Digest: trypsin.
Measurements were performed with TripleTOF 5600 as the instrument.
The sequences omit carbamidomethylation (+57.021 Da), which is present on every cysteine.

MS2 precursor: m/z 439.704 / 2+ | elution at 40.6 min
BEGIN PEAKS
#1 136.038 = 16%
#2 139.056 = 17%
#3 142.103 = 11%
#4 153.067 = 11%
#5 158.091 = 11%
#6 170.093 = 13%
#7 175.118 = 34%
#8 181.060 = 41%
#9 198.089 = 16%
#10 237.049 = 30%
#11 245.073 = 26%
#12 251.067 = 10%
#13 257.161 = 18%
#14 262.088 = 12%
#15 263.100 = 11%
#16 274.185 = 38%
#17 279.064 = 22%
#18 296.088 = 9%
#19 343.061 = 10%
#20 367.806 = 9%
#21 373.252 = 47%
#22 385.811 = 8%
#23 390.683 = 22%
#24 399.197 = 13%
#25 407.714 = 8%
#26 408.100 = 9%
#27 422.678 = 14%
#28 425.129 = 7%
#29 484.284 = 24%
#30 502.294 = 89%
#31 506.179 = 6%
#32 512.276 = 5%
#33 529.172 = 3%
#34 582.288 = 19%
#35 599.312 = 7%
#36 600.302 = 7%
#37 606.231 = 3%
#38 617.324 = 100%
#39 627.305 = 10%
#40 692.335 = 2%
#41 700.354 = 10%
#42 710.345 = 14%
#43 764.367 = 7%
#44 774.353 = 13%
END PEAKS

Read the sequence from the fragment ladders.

Neutral precursor mass: 877.393 Da, from m/z 439.704 at charge 2+.

y series (read from the C-terminus; start 19.018, water plus a proton):
y1 175.118: +156.100 = R
y2 274.185: +99.067 = V
y3 373.252: +99.067 = V
y4 502.294: +129.042 = E
y5 617.324: +115.030 = D
y6 764.367: +147.043 = M(+15.99)
From the final y ion to the full peptide (MH+): 114.03 = N

The peptide comes out as NM(ox)DEVVR, calculated mass 877.396 Da.

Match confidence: 99%
Peak assignments: y1 at 175.118, y2 at 274.185, y3 at 373.252, y4 at 502.294, y5 at 617.324, y6 at 764.367, b2 at 262.088, y1-17 at 158.091, y2-17 at 257.161, y4-18 at 484.284, y5-18 at 599.312, y5-17 at 600.302, y6-64 at 700.354